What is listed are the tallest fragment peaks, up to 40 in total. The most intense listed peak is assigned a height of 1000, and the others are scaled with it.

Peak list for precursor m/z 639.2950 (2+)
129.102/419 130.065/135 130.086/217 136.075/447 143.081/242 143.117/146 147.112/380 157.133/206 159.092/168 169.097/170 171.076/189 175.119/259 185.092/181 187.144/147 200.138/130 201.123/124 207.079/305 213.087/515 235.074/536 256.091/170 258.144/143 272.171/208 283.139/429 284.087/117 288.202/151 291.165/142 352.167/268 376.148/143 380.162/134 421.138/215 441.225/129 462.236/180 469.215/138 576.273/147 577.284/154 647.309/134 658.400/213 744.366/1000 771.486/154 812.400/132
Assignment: M(+15.99)SGELPANWEK
Match probability: 0.99
Formula: C55H84N14O19S; Calculated monoisotopic mass: 1276.5758 Da; Error: -0.3 ppm; Explained intensity: 49%; From protein: Transketolase (tktA, B4EUH6); Residues: 329-339; Observed mass: 1276.575 Da; Residues whose order the peaks leave open: M1-S2, G3-E4, W9-E10
Peaks accounted for: {"147.112": "y1", "462.236": "y3", "576.273": "y4", "647.309": "y5", "744.366": "y6", "235.074": "b2", "421.138": "b4", "129.102": "y1-H2O", "130.086": "y1-NH3", "258.144": "y2-H2O", "171.076": "b2-CH4SO", "207.079": "a2", "283.139": "PAN internal", "469.215": "PANW internal", "159.092": "imm. W"}

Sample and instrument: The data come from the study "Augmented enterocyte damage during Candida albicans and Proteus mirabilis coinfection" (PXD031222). The study's record names Candida albicans and Proteus mirabilis HI4320. Recorded for this sample: strain: HI4320; medium: KBM cell culture medium; treatment: none (unconditioned medium); time: 5 h. Enzymatic digestion was performed using trypsin. Run on Q Exactive HF.